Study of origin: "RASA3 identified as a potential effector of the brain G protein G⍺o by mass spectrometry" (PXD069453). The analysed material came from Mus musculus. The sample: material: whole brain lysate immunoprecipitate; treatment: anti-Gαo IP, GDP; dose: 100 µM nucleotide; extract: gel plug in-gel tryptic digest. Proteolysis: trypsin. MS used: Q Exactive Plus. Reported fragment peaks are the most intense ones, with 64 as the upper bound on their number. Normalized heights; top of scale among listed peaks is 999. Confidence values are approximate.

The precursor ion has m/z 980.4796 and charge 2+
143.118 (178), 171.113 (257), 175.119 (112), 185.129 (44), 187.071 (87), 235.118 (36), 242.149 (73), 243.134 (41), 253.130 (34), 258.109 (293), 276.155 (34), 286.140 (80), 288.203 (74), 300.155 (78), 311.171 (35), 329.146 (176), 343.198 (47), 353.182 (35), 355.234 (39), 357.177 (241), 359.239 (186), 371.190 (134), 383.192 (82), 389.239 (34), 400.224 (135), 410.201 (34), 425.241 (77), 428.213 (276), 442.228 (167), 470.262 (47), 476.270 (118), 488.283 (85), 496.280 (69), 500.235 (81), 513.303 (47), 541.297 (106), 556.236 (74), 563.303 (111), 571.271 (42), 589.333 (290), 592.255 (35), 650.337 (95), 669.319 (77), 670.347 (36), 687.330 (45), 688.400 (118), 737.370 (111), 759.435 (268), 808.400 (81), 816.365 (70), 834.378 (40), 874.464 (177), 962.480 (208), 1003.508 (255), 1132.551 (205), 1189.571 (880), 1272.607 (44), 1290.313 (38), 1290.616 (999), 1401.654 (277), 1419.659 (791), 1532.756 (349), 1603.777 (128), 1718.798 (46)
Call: AVADALETGEEDAVTEALR (almost certain, 99%)
Mods: none | Intensity explained: 76% | Bond coverage: 17 of 18 | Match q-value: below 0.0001 | Protein: Chaperone Ric-8A (Ric8a, Q3TIR3) | Position in protein: 5-23 | Taxon: Mus musculus | Observed mass: 1958.945 Da
Peaks accounted for:
143.118 178 a2
171.113 257 b2
175.119 112 y1
185.129 44 int AL
187.071 87 int AD
235.118 36 ?
242.149 73 b3
243.134 41 int LE
253.130 34 ?
258.109 293 int ADA
276.155 34 ?
286.140 80 int VAD
288.203 74 y2
300.155 78 int DAL
311.171 35 ?
329.146 176 ?
343.198 47 ?
353.182 35 ?
355.234 39 ?
357.177 241 b4
359.239 186 y3
371.190 134 int ADAL
383.192 82 ?
389.239 34 ?
400.224 135 ?
410.201 34 b5-18
425.241 77 ?
428.213 276 b5
442.228 167 ?
470.262 47 ?
476.270 118 ?
488.283 85 y4
496.280 69 ?
500.235 81 ?
513.303 47 a6
541.297 106 b6
556.236 74 ?
563.303 111 ?
571.271 42 ?
589.333 290 y5
592.255 35 ?
650.337 95 ?
669.319 77 ?
670.347 36 b7
687.330 45 ?
688.400 118 y6
737.370 111 ?
759.435 268 y7
808.400 81 ?
816.365 70 ?
834.378 40 ?
874.464 177 y8
962.480 208 ?
1003.508 255 y9
1132.551 205 y10
1189.571 880 y11
1272.607 44 y12-18
1290.313 38 ?
1290.616 999 y12
1401.654 277 y13-18
1419.659 791 y13
1532.756 349 y14
1603.777 128 y15
1718.798 46 y16